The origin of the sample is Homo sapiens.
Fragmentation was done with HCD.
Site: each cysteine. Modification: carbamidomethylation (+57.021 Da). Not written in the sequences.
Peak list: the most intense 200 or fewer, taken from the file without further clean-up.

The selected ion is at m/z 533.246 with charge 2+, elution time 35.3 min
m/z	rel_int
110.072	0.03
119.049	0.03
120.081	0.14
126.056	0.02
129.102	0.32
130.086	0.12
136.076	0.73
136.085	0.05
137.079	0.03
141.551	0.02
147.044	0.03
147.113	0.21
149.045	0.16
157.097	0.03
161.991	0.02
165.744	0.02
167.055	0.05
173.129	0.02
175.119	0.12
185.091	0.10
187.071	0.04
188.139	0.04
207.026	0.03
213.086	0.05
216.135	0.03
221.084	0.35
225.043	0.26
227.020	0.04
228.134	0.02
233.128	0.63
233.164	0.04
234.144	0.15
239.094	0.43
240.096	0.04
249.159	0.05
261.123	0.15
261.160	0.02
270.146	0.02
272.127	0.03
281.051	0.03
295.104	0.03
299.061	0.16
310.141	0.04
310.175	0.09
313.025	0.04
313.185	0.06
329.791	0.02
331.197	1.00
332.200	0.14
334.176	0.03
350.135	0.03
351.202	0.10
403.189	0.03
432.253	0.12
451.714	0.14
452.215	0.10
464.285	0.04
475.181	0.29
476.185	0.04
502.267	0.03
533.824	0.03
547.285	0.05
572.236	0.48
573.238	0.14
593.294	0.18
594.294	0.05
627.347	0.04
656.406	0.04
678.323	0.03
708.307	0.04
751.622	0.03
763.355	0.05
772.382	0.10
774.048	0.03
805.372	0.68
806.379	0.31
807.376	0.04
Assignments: 147.113 y1 +K | 234.144 y2 +S | 331.197 y3 +P | 593.294 y5 +FD | 805.372 y7 +PD | 403.189 y7++ | 451.714 y8++ +P | 261.123 b2 +YP | 129.102 y1-H2O | 130.086 y1-NH3 | 216.135 y2-H2O | 313.185 y3-H2O | 233.128 a2 | 157.097 PS-CO internal | 185.091 PS internal | 213.086 PD internal | 310.141 PPD internal | 475.181 PDFD internal | 572.236 PPDFD internal | 120.081 imm F | 136.076 imm Y | 137.079 imm Y isotope | 332.200 y3 isotope | 452.215 y8++ isotope | 476.185 PDFD internal isotope | 573.238 PPDFD internal isotope | 594.294 y5 isotope | 806.379 y7 isotope | 807.376 y7 2nd isotope
Leading candidate: YPPDFDPSK, very strong
Chemical formula: C50H68N10O16
Calculated monoisotopic mass: 1064.4815 Da
Matched intensity: 67%
Backbone bonds with an ion: 6 of 8
Protein match: Splicing factor YJU2 (YJU2, Q9BW85)
Species: Homo sapiens
Order not fixed by the main ion series: P3-D4, F5-D6